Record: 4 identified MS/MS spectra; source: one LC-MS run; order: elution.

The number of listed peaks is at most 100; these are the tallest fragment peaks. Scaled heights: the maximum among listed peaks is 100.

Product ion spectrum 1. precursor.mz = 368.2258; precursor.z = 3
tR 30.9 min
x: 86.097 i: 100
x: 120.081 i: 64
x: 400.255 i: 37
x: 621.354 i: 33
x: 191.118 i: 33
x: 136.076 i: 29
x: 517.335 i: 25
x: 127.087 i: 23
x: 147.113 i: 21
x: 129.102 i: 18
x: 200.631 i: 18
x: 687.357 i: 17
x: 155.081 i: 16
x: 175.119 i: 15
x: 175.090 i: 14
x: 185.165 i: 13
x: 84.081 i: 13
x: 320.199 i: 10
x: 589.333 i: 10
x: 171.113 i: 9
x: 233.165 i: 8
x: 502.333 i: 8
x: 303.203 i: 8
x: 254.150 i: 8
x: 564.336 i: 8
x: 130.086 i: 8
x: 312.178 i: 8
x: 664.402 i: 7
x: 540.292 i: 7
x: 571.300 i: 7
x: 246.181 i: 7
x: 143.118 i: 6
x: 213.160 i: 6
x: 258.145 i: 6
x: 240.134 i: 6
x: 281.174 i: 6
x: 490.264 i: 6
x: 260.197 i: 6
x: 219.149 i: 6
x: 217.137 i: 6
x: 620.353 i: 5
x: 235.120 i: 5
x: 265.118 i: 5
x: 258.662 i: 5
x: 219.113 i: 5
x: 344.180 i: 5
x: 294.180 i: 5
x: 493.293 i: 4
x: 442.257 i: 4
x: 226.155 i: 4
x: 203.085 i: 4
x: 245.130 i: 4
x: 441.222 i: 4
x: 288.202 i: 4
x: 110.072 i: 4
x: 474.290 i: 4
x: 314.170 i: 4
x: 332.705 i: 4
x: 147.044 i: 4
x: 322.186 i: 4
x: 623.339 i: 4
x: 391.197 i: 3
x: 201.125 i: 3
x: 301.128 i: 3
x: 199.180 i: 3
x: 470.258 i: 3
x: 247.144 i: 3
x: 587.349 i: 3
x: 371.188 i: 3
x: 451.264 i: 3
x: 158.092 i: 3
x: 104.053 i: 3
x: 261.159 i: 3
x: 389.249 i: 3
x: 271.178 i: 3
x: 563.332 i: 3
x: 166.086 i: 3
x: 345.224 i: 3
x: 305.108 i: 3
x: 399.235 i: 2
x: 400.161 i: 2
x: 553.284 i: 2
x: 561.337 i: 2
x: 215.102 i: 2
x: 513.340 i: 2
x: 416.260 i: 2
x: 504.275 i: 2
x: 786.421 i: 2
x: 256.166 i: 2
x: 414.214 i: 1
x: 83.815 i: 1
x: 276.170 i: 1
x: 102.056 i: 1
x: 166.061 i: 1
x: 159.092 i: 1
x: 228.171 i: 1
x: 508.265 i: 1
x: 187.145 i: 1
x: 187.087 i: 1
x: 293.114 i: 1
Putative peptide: FKDVVIPGVK with an M+1 precursor (confidence 0.90)
Ion assignments:
y1: 147.113
y2: 246.181
y3: 303.203
y4: 400.255
y4++: 200.631
y5: 513.340
b2: 276.170
b3: 391.197
b4: 490.264
b5: 589.333
y1-H2O: 129.102
y1-NH3: 130.086
y2-H2O: 228.171
a5: 561.337
internal PGV: 254.150
internal DVV: 314.170
imm. K-NH3: 84.081
imm. L/I: 86.097
imm. F: 120.081

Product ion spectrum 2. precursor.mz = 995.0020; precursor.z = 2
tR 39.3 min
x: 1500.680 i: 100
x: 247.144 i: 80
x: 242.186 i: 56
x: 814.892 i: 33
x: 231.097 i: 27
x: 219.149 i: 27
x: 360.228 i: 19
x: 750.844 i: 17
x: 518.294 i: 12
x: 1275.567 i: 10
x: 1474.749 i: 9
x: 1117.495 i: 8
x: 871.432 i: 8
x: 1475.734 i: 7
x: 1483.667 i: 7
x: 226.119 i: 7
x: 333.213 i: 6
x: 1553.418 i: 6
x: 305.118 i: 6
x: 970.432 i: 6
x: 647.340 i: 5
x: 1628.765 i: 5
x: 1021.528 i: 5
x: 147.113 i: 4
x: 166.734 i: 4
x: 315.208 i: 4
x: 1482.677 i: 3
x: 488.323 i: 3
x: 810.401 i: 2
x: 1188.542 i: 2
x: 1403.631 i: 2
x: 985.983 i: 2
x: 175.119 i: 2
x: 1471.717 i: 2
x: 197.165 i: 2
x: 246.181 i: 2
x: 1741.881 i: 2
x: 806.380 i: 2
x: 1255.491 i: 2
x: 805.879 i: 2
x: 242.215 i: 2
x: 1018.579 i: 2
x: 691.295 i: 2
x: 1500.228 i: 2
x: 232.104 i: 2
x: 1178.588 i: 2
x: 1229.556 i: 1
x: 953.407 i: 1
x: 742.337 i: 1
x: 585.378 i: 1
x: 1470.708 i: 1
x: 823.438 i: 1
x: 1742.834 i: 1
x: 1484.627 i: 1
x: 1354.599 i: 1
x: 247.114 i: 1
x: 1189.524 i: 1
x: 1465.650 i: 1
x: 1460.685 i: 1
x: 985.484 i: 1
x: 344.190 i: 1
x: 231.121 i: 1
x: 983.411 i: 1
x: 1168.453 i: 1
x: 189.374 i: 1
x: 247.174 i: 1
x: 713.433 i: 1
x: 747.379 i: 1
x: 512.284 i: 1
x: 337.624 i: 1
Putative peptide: FVIKPQSAFC[Carbamidomethyl]YEGQSVK with an M+1 precursor (confidence 0.99)
Ion assignments:
y1: 147.113
y2: 246.181
y3: 333.213
y5: 518.294
y6: 647.340
y7: 810.401
y8: 970.432
y9: 1117.495
y10: 1188.542
y11: 1275.567
y12: 1403.631
y13: 1500.680
y13++: 750.844
y14: 1628.765
y14++: 814.892
y15++: 871.432
b2: 247.144
b3: 360.228
b4: 488.323
b5: 585.378
b6: 713.433
b9: 1018.579
b12: 1470.708
b15: 1742.834
y8-NH3: 953.407
y13-H2O: 1482.677
y13-NH3++: 742.337
y14-H2O++: 805.879
y14-NH3++: 806.380
a2: 219.149
precursor-NH3++: 985.983
internal PQ: 226.119
internal IK: 242.186
b12 13C: 1471.717

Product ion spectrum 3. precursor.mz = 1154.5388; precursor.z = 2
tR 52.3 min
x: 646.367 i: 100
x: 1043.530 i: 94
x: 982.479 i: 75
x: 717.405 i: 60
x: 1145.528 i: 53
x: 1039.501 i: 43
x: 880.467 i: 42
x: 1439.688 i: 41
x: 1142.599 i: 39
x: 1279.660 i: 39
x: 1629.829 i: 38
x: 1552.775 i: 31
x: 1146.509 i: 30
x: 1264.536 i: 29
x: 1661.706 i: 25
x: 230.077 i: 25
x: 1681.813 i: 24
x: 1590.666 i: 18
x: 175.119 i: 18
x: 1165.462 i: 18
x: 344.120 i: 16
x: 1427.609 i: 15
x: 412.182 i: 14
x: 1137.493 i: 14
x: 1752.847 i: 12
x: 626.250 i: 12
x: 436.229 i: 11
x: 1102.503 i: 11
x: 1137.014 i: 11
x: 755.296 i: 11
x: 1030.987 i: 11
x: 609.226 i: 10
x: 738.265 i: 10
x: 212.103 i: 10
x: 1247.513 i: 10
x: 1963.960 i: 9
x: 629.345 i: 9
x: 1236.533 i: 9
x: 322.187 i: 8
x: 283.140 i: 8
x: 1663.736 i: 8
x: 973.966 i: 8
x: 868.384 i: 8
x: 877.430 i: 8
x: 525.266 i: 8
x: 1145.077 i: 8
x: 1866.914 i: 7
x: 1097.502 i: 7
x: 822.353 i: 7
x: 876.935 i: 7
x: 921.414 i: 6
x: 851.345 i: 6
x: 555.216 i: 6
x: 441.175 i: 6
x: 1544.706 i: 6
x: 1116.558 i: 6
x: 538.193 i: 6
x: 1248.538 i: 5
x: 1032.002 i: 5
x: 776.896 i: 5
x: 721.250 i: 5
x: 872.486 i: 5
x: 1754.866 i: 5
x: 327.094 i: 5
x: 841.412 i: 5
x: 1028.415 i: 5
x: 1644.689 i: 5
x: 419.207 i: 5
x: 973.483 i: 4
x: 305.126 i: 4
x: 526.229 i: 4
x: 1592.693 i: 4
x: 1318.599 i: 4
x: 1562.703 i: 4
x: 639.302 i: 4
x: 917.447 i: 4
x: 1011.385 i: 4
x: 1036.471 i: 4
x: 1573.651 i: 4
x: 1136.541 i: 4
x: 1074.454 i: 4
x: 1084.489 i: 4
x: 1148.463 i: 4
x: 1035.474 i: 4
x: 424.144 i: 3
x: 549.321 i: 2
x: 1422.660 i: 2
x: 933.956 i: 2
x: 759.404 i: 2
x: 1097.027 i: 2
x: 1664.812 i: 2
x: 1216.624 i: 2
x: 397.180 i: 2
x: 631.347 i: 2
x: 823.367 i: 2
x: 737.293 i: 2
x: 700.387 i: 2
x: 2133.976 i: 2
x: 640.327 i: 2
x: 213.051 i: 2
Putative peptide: NDNPNAELC[Carbamidomethyl]HVYYAPLNFR with an M+1 precursor (confidence 0.99)
Ion assignments:
y1: 175.119
y2: 322.187
y3: 436.229
y4: 549.321
y5: 646.367
y6: 717.405
y7: 880.467
y8: 1043.530
y9: 1142.599
y10: 1279.660
y10++: 640.327
y11: 1439.688
y12: 1552.775
y12++: 776.896
y13: 1681.813
y13++: 841.412
y14: 1752.847
y14++: 876.935
y15: 1866.914
y15++: 933.956
y16: 1963.960
y16++: 982.479
y17++: 1039.501
y18++: 1097.027
b2: 230.077
b3: 344.120
b4: 441.175
b5: 555.216
b6: 626.250
b7: 755.296
b8: 868.384
b9: 1028.415
b10: 1165.462
b11: 1264.536
b12: 1427.609
b13: 1590.666
b14: 1661.706
y3-NH3: 419.207
y5-NH3: 629.345
y6-NH3: 700.387
y11-NH3: 1422.660
y13-NH3: 1664.812
y16-H2O++: 973.483
y16-NH3++: 973.966
y17-NH3++: 1030.987
b2-NH3: 213.051
b3-NH3: 327.094
b4-NH3: 424.144
b5-NH3: 538.193
b6-NH3: 609.226
b7-H2O: 737.293
b7-NH3: 738.265
b8-NH3: 851.345
b9-NH3: 1011.385
b11-NH3: 1247.513
b13-NH3: 1573.651
b14-NH3: 1644.689
b14-H2O++: 822.353
precursor-NH3++: 1145.528
internal NP: 212.103
internal PNA: 283.140
internal NPNA: 397.180
internal PNAE: 412.182
internal PNAEL: 525.266
y14++ 13C: 877.430

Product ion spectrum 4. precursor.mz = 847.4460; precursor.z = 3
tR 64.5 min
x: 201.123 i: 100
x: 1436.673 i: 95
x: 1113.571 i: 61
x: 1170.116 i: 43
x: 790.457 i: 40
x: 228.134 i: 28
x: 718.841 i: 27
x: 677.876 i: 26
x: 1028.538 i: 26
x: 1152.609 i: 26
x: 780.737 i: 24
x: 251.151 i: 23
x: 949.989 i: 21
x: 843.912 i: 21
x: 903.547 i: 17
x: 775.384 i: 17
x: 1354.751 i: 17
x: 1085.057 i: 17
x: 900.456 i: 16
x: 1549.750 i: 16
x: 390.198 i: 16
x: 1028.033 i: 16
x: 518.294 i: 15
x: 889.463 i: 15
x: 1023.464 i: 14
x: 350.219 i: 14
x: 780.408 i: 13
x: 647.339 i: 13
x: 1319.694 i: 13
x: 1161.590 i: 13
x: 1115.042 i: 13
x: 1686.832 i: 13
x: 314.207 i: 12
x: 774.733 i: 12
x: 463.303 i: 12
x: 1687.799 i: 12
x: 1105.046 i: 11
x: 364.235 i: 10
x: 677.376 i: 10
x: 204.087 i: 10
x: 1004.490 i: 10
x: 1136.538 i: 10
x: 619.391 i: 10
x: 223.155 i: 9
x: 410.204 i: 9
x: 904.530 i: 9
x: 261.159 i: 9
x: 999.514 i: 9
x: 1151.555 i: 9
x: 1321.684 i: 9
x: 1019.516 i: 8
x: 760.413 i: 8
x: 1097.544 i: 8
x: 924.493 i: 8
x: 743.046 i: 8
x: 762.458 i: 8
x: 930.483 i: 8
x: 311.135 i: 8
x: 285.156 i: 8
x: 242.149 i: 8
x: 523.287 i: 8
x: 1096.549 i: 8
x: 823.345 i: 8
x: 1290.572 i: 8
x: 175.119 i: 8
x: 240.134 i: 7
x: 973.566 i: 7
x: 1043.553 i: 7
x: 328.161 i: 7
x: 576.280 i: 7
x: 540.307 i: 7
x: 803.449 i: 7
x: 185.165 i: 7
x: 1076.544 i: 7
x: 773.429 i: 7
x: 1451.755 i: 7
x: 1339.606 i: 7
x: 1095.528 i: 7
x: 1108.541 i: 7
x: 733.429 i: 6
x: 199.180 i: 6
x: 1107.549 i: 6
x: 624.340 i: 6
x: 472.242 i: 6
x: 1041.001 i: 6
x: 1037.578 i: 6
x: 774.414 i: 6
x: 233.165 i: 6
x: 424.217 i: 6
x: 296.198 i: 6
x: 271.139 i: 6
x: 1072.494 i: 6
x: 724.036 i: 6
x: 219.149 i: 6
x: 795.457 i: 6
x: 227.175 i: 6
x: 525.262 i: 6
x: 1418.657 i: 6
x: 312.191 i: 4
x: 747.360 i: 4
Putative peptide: SIIGNGVVIHLPGMFDEIEKNEK with an M+1 precursor (confidence 0.99)
Ion assignments:
y3: 390.198
y4: 518.294
y5: 647.339
y6: 760.413
y7: 889.463
y8: 1004.490
y9: 1151.555
y9++: 576.280
y11: 1339.606
y12: 1436.673
y12++: 718.841
y13: 1549.750
y13++: 775.384
y14: 1686.832
y14++: 843.912
y15++: 900.456
y16++: 949.989
y17++: 999.514
y18++: 1028.033
y19++: 1085.057
y20++: 1113.571
y21++: 1170.116
y21+++: 780.408
b2: 201.123
b3: 314.207
y12-H2O: 1418.657
y18-NH3++: 1019.516
y19-NH3++: 1076.544
y20-NH3++: 1105.046
y21-NH3++: 1161.590
b3-H2O: 296.198
b6-NH3: 525.262
b7-NH3: 624.340
internal II-CO: 199.180
internal IH-CO: 223.155
internal II: 227.175
internal IH: 251.151
internal NGV: 271.139
internal IGN: 285.156
internal GNGV: 328.161
internal VIH: 350.219
internal IHL: 364.235
internal VIHL: 463.303
y21+++ 13C: 780.737
y18++ 13C: 1028.538

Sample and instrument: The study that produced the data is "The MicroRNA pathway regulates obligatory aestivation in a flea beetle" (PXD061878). The biological source of the sample is Psylliodes chrysocephalus. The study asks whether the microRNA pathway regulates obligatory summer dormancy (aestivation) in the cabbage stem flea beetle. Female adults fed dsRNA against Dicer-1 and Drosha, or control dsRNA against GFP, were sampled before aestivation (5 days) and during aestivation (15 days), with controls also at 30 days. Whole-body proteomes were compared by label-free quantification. Sample conditions: material: whole body, adult females (pool of 4). The protein sample was treated with trypsin for digestion. The fragmentation method was HCD, and the measurements were made on Q Exactive.